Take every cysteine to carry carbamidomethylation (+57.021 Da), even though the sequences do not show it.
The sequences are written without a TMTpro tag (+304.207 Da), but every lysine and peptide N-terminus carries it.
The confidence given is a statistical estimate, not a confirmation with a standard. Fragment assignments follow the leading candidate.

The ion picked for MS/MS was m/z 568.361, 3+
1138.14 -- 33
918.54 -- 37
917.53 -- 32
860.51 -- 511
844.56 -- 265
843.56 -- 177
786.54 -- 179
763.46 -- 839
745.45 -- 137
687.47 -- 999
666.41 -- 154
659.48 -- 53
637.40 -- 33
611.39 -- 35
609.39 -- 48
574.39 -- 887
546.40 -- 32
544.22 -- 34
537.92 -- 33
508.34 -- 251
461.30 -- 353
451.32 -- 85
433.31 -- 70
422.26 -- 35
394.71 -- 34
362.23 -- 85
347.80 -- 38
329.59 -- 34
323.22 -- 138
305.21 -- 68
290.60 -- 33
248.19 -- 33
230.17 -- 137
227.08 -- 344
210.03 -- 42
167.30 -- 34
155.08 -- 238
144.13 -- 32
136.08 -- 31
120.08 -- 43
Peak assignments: {"internal-GP": 155.08, "intact tag": 305.21, "b1": 362.23, "a2": 433.31, "y1": 451.32, "b2": 461.30, "y2": 508.34, "a3": 546.40, "b3": 574.39, "y3": 609.39, "a4": 659.48, "y4": 666.41, "b4": 687.47, "y5-H2O": 745.45, "y5": 763.46, "b5": 786.54, "b6": 843.56, "y6": 860.51, "y7": 917.53, "y7 isotope": 918.54}
Likeliest peptide: GVLLVGPPGTGK 99%
Chemical formula: C66[13C]14H137N15[15N]4O20
Calculated monoisotopic mass: 1702.0638 Da
Share of listed intensity explained: 78%
Bond coverage: 11 of 11
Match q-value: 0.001
Precursor neutral mass: 1702.061 Da

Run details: Proteolytic enzyme: trypsin. MS instrument: Orbitrap Exploris 480. Fragment m/z values are singly charged equivalents where a charge could be assigned, and as recorded otherwise.